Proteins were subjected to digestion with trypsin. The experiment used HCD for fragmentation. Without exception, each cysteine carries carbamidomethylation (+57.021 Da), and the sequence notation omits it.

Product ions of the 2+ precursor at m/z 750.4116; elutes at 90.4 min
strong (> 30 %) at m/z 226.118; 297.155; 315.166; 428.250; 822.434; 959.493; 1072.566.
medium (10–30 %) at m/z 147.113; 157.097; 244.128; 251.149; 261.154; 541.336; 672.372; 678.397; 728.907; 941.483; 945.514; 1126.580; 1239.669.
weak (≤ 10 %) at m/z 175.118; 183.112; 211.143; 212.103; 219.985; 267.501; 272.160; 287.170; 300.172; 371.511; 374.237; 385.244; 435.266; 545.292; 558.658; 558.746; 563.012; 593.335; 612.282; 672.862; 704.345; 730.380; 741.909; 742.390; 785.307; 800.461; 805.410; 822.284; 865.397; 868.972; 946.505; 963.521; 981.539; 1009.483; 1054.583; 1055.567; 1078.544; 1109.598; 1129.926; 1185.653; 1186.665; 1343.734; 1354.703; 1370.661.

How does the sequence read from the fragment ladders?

The precursor has m/z 750.4116 and charge 2+, which gives a neutral mass of 1498.809 Da.

y series | from C-terminus | start H2O + H+ (19.018):
y1 147.113: +128.095 = K
y2 261.154: +114.041 = N
y3 374.237: +113.083 = L/I
y ion 822.434: +448.197 = an unresolved gap
y ion 959.493: +137.059 = H
y ion 1072.566: +113.073 = L/I
y ion 1185.653: +113.087 = L/I
y ion 1343.734: +158.081 = possibly A + S, or G + T
Subtract the last y ion from the whole peptide (MH+): 156.08 = possibly R, or G + V

b ladder, read from the N-terminal end, beginning with a proton (1.007):
b ion 157.097: +156.090 = possibly R, or G + V
b ion 244.128: +87.031 = S
b ion 315.166: +71.038 = A
b ion 428.250: +113.084 = L/I
b ion 541.336: +113.086 = L/I
b ion 678.397: +137.061 = H
b ion 963.521: +285.124 = possibly E + R
b ion 1126.580: +163.059 = Y
b ion 1239.669: +113.089 = L/I
The whole peptide (MH+ - H2O) lies 242.14 above the last b ion, matching possibly E + L/I, or K + N

These singly charged ions give only part of the sequence: [gap 156.090]SALLH[gap 285.124]YLNK. Any L could be I.

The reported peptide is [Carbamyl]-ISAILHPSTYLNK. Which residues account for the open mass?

156.090: [Carbamyl]-I, 156.090 by calculation
285.124: PST, 285.132 by calculation
Whole peptide: calculated 1498.814 Da, measured 1498.809.

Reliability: near certain, 99%
Ions assigned: 147.11 -> y1, 157.10 -> b1, 226.12 -> b2-H2O, 244.13 -> b2, 251.15 -> LH internal, 261.15 -> y2, 272.16 -> SAI internal, 287.17 -> a3, 297.16 -> b3-H2O, 315.17 -> b3, 374.24 -> y3, 385.24 -> SAIL internal, 428.25 -> b4, 541.34 -> b5, 593.34 -> y10++, 672.37 -> y12++, 678.40 -> b6, 741.91 -> precursor-NH3++, 805.41 -> y7-NH3, 822.43 -> y7, 941.48 -> y8-H2O, 945.51 -> b9-H2O, 959.49 -> y8, 963.52 -> b9, 1054.58 -> y9-H2O, 1055.57 -> y9-NH3, 1072.57 -> y9, 1126.58 -> b10, 1185.65 -> y10, 1186.67 -> y10 isotope, 1239.67 -> b11, 1343.73 -> y12